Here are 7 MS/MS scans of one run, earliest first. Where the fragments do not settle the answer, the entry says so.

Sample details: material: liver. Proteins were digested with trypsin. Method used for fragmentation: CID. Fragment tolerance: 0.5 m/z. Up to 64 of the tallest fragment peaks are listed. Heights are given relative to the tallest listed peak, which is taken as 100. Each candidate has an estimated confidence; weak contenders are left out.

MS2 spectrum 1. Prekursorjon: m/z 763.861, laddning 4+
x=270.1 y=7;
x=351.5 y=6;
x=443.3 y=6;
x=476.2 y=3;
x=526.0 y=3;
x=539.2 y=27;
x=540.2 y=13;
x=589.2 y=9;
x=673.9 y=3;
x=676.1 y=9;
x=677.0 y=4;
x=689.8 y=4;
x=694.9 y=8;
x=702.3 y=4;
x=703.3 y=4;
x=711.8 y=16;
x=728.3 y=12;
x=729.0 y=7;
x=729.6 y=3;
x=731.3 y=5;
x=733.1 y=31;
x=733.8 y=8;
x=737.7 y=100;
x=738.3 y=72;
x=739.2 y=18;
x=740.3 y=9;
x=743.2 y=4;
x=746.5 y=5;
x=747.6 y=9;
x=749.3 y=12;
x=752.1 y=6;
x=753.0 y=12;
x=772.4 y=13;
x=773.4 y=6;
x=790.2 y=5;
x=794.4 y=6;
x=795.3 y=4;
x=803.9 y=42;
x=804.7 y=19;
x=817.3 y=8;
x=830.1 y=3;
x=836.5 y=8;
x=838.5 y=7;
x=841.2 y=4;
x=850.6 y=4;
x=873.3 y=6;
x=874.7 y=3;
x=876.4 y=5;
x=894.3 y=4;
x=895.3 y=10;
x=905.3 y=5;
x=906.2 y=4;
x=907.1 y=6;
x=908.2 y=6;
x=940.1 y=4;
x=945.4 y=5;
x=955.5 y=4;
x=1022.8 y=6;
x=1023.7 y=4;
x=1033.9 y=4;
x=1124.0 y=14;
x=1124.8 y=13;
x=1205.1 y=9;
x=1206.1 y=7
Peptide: no confident match

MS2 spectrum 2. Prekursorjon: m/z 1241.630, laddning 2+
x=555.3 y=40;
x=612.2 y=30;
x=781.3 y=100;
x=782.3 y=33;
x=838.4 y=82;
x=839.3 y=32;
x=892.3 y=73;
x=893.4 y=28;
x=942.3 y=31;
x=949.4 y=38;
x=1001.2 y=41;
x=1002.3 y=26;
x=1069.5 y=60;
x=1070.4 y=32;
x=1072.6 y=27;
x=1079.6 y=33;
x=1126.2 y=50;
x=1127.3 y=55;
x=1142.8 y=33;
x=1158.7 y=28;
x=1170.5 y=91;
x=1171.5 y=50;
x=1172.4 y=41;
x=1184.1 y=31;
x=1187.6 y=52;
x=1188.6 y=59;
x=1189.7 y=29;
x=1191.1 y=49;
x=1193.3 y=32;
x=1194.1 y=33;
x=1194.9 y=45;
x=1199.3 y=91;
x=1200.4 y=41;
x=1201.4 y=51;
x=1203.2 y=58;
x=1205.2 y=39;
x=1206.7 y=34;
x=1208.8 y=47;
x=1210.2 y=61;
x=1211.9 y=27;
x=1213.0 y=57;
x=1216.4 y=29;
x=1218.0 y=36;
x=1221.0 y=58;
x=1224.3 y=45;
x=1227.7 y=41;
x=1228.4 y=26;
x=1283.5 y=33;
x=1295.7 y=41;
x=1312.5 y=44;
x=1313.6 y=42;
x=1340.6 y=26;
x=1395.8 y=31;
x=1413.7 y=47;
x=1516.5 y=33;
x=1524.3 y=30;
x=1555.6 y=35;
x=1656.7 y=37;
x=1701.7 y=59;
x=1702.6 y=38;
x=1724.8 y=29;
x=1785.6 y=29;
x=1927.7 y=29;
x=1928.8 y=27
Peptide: (cam)-GGSVQVLEDQELTC(cam)QPEPLVVK
How sure: 0.35
Fragment ions: 555.3 -> y5, 781.3 -> y7 +PE, 1069.5 -> y9 +C(cam)Q, 1170.5 -> y10 +T, 1283.5 -> y11 +L, 949.4 -> y16^2, 942.3 -> b9, 1199.3 -> b11 +QE, 1312.5 -> b12 +L, 1413.7 -> b13 +T, 1701.7 -> b15 +C(cam)Q, 1927.7 -> b17 +PE, 782.3 -> y7 13C, 1171.5 -> y10 13C, 1200.4 -> b11 13C, 1313.6 -> b12 13C, 1702.6 -> b15 13C, 1928.8 -> b17 13C

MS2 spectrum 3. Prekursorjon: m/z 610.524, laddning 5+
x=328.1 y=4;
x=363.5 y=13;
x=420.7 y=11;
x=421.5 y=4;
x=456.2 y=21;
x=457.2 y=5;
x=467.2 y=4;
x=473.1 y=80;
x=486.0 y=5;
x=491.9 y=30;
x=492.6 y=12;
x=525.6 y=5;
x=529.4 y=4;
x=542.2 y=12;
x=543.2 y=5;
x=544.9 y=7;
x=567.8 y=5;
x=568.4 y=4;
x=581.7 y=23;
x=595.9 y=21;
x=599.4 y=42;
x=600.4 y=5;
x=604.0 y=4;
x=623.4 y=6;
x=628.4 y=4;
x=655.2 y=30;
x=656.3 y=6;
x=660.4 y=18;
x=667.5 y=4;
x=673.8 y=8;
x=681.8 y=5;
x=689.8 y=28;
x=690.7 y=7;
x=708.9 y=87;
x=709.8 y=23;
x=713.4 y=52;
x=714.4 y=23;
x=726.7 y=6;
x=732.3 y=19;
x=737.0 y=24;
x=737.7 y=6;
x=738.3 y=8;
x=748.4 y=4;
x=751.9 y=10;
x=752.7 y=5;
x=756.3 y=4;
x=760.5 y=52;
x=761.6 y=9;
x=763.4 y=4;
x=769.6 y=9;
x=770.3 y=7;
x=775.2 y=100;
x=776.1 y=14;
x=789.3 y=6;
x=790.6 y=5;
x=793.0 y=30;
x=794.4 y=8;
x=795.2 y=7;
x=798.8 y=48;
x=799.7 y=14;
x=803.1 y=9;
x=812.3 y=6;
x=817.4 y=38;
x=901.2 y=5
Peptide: (cam)-KVADALANAAGHLDDLPGALSALSDLHAHK
How sure: 0.30
Fragment ions: 660.4 -> y13^2, 708.9 -> y14^2 +P, 689.8 -> y20^3, 713.4 -> y21^3 +A, 737.0 -> y22^3 +A, 775.2 -> y23^3 +N, 798.8 -> y24^3 +A, 542.2 -> b5, 655.2 -> b6 +L, 363.5 -> b7^2 +A, 420.7 -> b8^2 +N, 456.2 -> b9^2 +A, 760.5 -> b15^2, 817.4 -> b16^2 +L, 789.3 -> y7-H2O, 491.9 -> y4 or b10^2, 543.2 -> b5 13C, 656.3 -> b6 13C

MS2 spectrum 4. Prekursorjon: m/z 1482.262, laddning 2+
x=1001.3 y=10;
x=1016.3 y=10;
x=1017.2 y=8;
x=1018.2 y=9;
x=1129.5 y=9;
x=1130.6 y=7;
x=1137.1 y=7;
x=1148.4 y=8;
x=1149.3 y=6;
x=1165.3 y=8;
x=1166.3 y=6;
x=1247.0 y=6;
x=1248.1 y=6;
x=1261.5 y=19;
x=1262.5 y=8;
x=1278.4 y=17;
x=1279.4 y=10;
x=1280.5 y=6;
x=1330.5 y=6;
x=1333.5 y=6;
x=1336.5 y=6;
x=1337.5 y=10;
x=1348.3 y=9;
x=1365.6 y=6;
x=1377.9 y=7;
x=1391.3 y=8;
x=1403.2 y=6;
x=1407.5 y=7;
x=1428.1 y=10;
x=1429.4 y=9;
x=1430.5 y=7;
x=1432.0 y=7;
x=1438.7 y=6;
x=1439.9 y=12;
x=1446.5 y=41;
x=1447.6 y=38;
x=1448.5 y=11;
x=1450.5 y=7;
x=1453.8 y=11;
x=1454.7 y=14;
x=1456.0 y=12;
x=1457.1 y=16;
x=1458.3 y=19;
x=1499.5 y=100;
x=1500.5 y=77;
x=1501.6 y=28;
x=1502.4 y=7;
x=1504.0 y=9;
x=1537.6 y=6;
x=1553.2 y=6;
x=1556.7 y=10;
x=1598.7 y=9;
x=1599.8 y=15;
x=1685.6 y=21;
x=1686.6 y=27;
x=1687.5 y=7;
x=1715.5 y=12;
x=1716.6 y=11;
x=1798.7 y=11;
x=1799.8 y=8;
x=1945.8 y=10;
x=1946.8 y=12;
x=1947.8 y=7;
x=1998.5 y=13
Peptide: (cam)-GLYGINEDVFLSVPC(cam)ILGQNGISDVVK
How sure: 0.35
Fragment ions: 1016.3 -> y10, 1129.5 -> y11 +L, 1499.5 -> y14 +PC(cam)I, 1598.7 -> y15 +V, 1685.6 -> y16 +S, 1798.7 -> y17 +L, 1945.8 -> y18 +F, 1018.2 -> b9, 1165.3 -> b10 +F, 1278.4 -> b11 +L, 1365.6 -> b12 +S, 1001.3 -> b9-NH3, 1148.4 -> b10-NH3, 1261.5 -> b11-NH3, 1348.3 -> b12-NH3, 1446.5 -> b13-H2O, 1337.5 -> a12, 1130.6 -> y11 13C, 1149.3 -> b10-NH3 13C, 1166.3 -> b10 13C, 1262.5 -> b11-NH3 13C, 1279.4 -> b11 13C, 1447.6 -> b13-H2O 13C, 1500.5 -> y14 13C, 1686.6 -> y16 13C, 1799.8 -> y17 13C, 1946.8 -> y18 13C

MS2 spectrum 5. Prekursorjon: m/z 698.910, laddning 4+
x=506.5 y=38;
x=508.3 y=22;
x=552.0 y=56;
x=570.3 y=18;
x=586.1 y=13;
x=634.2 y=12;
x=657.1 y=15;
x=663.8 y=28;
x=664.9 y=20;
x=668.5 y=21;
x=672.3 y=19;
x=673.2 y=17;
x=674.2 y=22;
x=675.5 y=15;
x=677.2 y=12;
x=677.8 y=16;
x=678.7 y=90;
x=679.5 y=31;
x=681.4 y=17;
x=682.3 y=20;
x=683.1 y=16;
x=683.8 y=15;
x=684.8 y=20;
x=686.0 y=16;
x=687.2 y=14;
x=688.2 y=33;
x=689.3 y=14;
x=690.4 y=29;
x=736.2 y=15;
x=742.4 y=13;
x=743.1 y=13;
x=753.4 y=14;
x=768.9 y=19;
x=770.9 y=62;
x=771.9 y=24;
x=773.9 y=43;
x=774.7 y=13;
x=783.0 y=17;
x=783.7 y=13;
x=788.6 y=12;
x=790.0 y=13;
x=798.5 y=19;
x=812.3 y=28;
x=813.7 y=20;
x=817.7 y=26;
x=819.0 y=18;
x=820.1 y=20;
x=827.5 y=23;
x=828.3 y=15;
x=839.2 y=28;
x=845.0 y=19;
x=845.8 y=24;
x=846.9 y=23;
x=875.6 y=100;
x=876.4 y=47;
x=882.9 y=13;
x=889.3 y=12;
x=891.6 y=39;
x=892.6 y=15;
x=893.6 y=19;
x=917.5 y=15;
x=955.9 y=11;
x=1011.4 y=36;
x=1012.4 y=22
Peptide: unassigned

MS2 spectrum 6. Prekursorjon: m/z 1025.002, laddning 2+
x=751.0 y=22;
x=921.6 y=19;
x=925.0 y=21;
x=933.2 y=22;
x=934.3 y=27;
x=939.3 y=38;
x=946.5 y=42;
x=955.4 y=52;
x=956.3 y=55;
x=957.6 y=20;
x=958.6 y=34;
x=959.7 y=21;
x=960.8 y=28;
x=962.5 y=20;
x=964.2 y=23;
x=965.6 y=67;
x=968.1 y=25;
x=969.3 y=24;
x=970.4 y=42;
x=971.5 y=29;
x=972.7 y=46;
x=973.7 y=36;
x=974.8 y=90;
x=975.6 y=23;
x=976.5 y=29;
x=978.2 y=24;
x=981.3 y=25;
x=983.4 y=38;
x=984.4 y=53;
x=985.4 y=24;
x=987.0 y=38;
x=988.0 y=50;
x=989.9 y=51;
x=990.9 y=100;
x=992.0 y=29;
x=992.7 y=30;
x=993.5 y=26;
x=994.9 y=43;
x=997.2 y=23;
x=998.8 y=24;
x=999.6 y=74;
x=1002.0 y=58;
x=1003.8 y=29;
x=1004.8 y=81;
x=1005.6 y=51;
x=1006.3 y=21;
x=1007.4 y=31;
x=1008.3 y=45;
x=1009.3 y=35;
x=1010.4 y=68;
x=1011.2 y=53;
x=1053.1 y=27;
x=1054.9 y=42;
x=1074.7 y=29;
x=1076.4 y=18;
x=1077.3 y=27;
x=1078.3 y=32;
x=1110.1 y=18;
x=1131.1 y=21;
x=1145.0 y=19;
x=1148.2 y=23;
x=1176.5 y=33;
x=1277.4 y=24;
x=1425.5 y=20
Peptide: NGPVEGAFTVFSD(cam)FLTYK
How sure: 0.30
Fragment ions: 1077.3 -> y8, 1176.5 -> y9 +V, 968.1 -> y17^2, 972.7 -> b10, 973.7 -> b10 13C

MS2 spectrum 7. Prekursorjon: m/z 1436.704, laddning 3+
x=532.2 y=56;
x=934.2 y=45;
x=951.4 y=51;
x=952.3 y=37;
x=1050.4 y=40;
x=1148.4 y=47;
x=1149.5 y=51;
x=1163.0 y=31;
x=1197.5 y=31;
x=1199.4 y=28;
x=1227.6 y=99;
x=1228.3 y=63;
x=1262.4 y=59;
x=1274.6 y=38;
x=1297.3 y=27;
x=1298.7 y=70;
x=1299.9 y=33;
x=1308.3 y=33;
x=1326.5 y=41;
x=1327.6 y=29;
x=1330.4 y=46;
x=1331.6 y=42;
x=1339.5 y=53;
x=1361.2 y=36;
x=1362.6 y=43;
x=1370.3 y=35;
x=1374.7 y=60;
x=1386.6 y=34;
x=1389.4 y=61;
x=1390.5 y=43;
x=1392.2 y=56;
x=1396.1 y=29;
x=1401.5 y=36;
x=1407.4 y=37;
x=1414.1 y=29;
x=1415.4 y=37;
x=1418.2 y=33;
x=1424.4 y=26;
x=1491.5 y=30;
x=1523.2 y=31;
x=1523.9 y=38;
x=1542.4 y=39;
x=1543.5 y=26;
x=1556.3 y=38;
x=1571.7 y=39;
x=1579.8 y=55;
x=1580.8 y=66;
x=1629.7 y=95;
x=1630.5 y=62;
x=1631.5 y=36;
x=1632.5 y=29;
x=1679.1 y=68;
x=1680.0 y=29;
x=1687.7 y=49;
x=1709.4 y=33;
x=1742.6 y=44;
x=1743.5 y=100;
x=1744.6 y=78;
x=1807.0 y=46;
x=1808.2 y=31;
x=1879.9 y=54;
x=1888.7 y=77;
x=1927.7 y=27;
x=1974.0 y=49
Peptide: SKPVFDFLTILQ(deam)C(cam)C(cam)PTSDGAAAAILSSEEFVQQYGLQSK at M+1
How sure: 0.80
Alternative assignments: SKPVFDFLTILQC(cam)C(cam)PTSDGAAAAILSSEEFVQQYGLQSK at M+2 0.05
Deamidation and a 13C precursor both add about 1 Da.
Fragment ions, assuming the first: 532.2 -> y5, 951.4 -> y8 +QQY, 1050.4 -> y9 +V, 1197.5 -> y10 +F, 1326.5 -> y11 +E, 1542.4 -> y13 +SE, 1629.7 -> y14 +S, 1523.9 -> y28^2, 1687.7 -> y31^2 +TIL, 1407.4 -> y38^3, 1148.4 -> b10, 1339.5 -> b25^2, 1491.5 -> b28^2 +SSE, 1679.1 -> b31^2 +EFV, 1807.0 -> b33^2 +QQ, 1888.7 -> b34^2 +Y, 1742.6 -> y15 or b32^2, 952.3 -> y8 13C, 1327.6 -> y11 13C, 1543.5 -> y13 13C